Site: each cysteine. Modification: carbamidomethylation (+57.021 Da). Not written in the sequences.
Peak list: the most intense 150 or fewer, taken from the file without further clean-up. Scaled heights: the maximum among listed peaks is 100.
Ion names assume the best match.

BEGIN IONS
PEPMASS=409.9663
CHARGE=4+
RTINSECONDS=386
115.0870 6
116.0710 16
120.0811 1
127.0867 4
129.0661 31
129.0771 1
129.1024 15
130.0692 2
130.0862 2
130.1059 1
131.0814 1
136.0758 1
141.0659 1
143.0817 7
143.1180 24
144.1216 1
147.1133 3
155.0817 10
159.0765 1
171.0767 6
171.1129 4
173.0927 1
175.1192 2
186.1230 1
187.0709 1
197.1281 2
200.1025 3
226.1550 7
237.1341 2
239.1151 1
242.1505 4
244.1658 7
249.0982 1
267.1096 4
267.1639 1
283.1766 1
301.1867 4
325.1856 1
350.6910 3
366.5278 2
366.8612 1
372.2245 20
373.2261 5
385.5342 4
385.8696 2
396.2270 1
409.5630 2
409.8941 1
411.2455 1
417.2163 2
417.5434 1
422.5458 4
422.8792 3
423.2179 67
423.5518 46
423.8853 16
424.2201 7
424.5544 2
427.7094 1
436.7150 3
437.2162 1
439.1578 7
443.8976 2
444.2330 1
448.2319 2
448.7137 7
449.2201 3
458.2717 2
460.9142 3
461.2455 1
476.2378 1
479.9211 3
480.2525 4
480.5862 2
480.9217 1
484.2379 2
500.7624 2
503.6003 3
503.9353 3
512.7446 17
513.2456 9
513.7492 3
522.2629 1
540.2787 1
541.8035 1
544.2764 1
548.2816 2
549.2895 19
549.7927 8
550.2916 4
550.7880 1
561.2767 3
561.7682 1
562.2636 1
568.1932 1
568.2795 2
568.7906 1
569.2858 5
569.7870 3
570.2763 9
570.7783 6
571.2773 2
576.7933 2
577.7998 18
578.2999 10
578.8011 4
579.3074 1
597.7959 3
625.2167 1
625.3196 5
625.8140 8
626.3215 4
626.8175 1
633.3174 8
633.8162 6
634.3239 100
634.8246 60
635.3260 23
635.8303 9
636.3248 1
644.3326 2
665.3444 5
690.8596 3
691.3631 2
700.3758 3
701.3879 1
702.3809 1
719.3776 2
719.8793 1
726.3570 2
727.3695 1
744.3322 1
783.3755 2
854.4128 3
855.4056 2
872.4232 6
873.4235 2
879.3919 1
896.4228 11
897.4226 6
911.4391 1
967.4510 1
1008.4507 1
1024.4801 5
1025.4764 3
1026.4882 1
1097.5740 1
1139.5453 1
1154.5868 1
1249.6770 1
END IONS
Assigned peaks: {"634.32": "y_11++", "423.22": "y_11+++", "634.82": "y_11++ 13C", "423.55": "y_11+++ 13C", "635.33": "y_11++ 13C2", "423.89": "y_11+++ 13C2", "129.10": "y_1-H2O", "635.83": "y_11++ 13C3", "625.81": "y_11-NH3++", "424.22": "y_11+++ 13C3", "373.23": "KML internal", "625.32": "y_11-H2O++", "480.25": "b_4-H2O", "626.32": "y_11-NH3++ 13C", "147.11": "y_1", "460.91": "y_12+++", "503.60": "y_13+++", "503.94": "y_13+++ 13C", "130.09": "y_1-NH3", "626.82": "y_11-NH3++ 13C2", "239.12": "b_2-H2O", "130.11": "y_1-H2O 13C", "461.25": "y_12+++ 13C"}
Possible sequences:
1) QQLQMEVKMLSSSK (confidence 65%)
Neutral mass: 1635.836 Da

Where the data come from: The sample originates from Homo sapiens. Conditions of this sample: material: dermis (de-epithelialized skin); extract: 0.5 M sodium chloride (loosely bound ECM fraction). Proteolytic enzyme: trypsin. The peptides were measured on Q Exactive.